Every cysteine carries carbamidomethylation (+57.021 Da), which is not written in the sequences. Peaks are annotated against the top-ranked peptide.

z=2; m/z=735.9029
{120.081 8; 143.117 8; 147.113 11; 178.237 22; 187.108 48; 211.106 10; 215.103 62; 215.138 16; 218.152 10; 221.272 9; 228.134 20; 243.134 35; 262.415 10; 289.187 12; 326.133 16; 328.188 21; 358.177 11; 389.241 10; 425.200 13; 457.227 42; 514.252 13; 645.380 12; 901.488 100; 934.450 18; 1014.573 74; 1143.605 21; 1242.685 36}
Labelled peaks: 147.113 [y1 +K], 218.152 [y2 +A], 289.187 [y3 +A], 645.380 [y6 +WAV], 901.488 [y9 +GAQ], 1014.573 [y10 +I], 1143.605 [y11 +E], 215.103 [b2 +DV], 328.188 [b3 +L], 457.227 [b4 +E], 187.108 [a2], 215.138 [LE-CO internal], 243.134 [LE internal]
First choice: DVLEIGAQWAVAAK, 99%
PTMs: none; Molecular formula: C67H107N17O20; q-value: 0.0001; Precursor neutral mass: 1469.791 Da

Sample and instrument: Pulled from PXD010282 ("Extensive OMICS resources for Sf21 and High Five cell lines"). Species listed for the study: Spodoptera frugiperda and Trichoplusia ni. Experimental condition: strain: High Five; material: cells; extract: tryptic peptides, high pH reversed-phase prefractionated; method: MaxQuant Andromeda peak list, HCD FTMS. Digestion: trypsin. Where isotope peaks gave a fragment's charge, it was converted to its singly charged m/z.